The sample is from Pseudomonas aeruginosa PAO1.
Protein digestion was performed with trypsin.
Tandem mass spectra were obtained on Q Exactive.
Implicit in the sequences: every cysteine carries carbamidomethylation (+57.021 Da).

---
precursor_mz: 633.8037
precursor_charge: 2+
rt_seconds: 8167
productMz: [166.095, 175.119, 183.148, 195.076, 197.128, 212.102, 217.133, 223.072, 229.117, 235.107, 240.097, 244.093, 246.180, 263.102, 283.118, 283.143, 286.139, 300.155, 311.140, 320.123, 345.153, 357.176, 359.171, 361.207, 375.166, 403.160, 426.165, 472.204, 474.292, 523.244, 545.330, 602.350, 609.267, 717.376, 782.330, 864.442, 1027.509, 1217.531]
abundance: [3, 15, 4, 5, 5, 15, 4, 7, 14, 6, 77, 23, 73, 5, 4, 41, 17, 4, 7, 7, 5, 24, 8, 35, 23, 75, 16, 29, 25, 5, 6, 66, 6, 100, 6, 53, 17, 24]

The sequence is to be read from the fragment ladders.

Taking the precursor at m/z 633.8037 with its charge of 2+, we get a neutral mass of 1265.593 Da.

y series (read from the C-terminus; start 19.018, water plus a proton):
y2 246.180: +227.162 = a gap, perhaps K + V
y3 361.207: +115.027 = D
y4 474.292: +113.085 = L/I
y5 545.330: +71.038 = A
y6 602.350: +57.020 = G
y7 717.376: +115.026 = D
y8 864.442: +147.066 = F
y9 1027.509: +163.067 = Y
From the end of the y ladder to the whole peptide (MH+): 239.09 = a gap of unknown composition

b ladder (N-terminus first), start = proton (1.007):
b(n) 240.097: +239.090 = a gap of unknown composition
b(n) 403.160: +163.063 = Y

Together the steps give <gap 239.090>YFDGALD<gap 227.162>, with each open stretch written as its mass. Any L could be I.

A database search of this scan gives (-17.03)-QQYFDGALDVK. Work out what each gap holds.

- (-17.03)-QQ: calculated 239.091, observed 239.090
- VK: calculated 227.163, observed 227.162
The whole peptide comes to 1265.593 Da, against 1265.593 measured.

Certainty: 99%
Ion assignments: 212.102: a2 | 223.072: b2-NH3 | 229.117: LD internal | 235.107: FD-CO internal | 240.097: b2 | 244.093: DGA internal | 246.180: y2 | 263.102: FD internal | 283.143: YF-CO internal | 300.155: ALD internal | 311.140: YF internal | 320.123: FDG internal | 357.176: DGAL internal | 361.207: y3 | 375.166: a3 | 403.160: b3 | 426.165: YFD internal | 474.292: y4 | 545.330: y5 | 602.350: y6 | 717.376: y7 | 864.442: y8 | 1027.509: y9